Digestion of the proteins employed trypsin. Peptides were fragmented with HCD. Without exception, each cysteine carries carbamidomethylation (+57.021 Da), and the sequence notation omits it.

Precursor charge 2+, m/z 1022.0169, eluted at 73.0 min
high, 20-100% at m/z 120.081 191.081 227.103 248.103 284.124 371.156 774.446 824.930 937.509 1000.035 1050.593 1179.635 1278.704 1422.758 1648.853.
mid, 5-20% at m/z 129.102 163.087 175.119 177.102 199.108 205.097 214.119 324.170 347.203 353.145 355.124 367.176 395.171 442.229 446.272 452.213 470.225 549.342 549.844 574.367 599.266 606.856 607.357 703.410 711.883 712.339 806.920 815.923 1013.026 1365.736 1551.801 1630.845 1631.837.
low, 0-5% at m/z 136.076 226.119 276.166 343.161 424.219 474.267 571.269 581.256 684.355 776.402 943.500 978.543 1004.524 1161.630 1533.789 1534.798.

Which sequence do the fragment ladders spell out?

Converting the precursor at m/z 1022.0169 (2+) to neutral mass gives 2042.019 Da.

In the y series, reading runs from the C-terminus and begins at water plus a proton (19.018):
y1 175.119: +156.101 = R
y2 276.166: +101.047 = T
y3 347.203: +71.037 = A
y4 446.272: +99.069 = V
y5 574.367: +128.095 = K
y6 703.410: +129.043 = E
y7 774.446: +71.036 = A
y8 937.509: +163.063 = Y
y9 1050.593: +113.084 = L/I
y10 1179.635: +129.042 = E
y11 1278.704: +99.069 = V
y12 1365.736: +87.032 = S
y13 1422.758: +57.022 = G
y14 1551.801: +129.043 = E
y15 1648.853: +97.052 = P
The whole peptide (MH+) lies 394.17 above the last y ion, matching a gap (residues unknown)

b-ion series, N-terminus onward, starting at 1.007 (a proton):
b1 191.081: +190.074 = F with the terminal +43.01
b2 248.103: +57.022 = G
b3 395.171: +147.068 = F

The spectrum is assigned to [Carbamyl]-FGFPEGSVELYAEKVATR, calculated mass 2042.011 Da. The steps do not tell L from I, so the letters chosen there are not shown by the ladders.

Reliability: very strong, 99%
Peak identities: F immonium 120.081; Y immonium 136.076; a1 163.087; y1 175.119; internal-GF-CO 177.102; b1 191.081; internal-PE-CO 199.108; internal-GF 205.097; internal-PE 227.103; b2 248.103; y2 276.166; internal-PEG 284.124; y3 347.203; a3 367.176; internal-PEGS 371.156; b3 395.171; y4 446.272; internal-PEGSV 470.225; y5 574.367; internal-PEGSVE 599.266; y6 703.410; y13 2+ 711.883; y7 774.446; y14 2+ 776.402; y15-H2O 2+ 815.923; y15 2+ 824.930; y8 937.509; y9 1050.593; y10-H2O 1161.630; y10 1179.635; y11 1278.704; y12 1365.736; y13 1422.758; y14-H2O 1533.789; y14-H2O M+1 1534.798; y14 1551.801; y15-H2O 1630.845; y15-NH3 1631.837; y15 1648.853